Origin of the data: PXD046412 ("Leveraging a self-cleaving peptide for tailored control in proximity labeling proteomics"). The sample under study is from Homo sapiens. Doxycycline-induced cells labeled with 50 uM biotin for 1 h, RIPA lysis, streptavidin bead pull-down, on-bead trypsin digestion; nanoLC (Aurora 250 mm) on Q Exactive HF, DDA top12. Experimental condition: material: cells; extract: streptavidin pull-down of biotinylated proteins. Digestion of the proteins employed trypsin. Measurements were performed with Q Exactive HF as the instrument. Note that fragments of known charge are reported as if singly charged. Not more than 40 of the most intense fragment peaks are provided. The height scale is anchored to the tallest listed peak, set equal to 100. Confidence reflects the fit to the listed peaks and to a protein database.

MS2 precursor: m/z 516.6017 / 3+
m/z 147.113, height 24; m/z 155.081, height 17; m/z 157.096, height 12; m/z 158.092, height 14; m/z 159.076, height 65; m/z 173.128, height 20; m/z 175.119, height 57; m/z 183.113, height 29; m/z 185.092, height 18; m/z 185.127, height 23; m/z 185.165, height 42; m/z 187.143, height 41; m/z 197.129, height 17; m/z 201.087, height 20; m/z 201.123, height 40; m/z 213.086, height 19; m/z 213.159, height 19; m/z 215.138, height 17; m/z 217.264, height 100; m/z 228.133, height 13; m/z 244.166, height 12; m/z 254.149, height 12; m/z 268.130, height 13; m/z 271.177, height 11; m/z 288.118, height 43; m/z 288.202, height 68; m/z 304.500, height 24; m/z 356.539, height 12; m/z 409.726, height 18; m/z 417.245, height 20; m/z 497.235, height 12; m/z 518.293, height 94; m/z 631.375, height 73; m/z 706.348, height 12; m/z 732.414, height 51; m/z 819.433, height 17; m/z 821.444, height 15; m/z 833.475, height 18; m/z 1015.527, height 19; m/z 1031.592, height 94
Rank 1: SAEVGAAETTLTELR (very strong)
Formula: C64H110N18O26; Calculated mass: 1546.7839 Da; Mass error: -0.4 ppm; Share of listed intensity explained: 48%; Species: Homo sapiens; Residues the ladder does not order: S1-A2, V4-E8
Peak assignments:
m/z 147.113, height 24, ann none; m/z 155.081, height 17, ann none; m/z 157.096, height 12, ann int VG; m/z 158.092, height 14, ann y1-NH3; m/z 159.076, height 65, ann b2; m/z 173.128, height 20, ann none; m/z 175.119, height 57, ann y1; m/z 183.113, height 29, ann none; m/z 185.092, height 18, ann none; m/z 185.127, height 23, ann none; m/z 185.165, height 42, ann none; m/z 187.143, height 41, ann int TL-CO; m/z 197.129, height 17, ann int TL-H2O; m/z 201.087, height 20, ann int AE; m/z 201.123, height 40, ann none; m/z 213.086, height 19, ann none; m/z 213.159, height 19, ann none; m/z 215.138, height 17, ann int TL; m/z 217.264, height 100, ann none; m/z 228.133, height 13, ann int VGA; m/z 244.166, height 12, ann none; m/z 254.149, height 12, ann none; m/z 268.130, height 13, ann none; m/z 271.177, height 11, ann y2-NH3; m/z 288.118, height 43, ann b3; m/z 288.202, height 68, ann y2; m/z 304.500, height 24, ann none; m/z 356.539, height 12, ann none; m/z 409.726, height 18, ann none; m/z 417.245, height 20, ann y3; m/z 497.235, height 12, ann b6-H2O; m/z 518.293, height 94, ann y4; m/z 631.375, height 73, ann y5; m/z 706.348, height 12, ann none; m/z 732.414, height 51, ann none; m/z 819.433, height 17, ann none; m/z 821.444, height 15, ann none; m/z 833.475, height 18, ann y7; m/z 1015.527, height 19, ann none; m/z 1031.592, height 94, ann none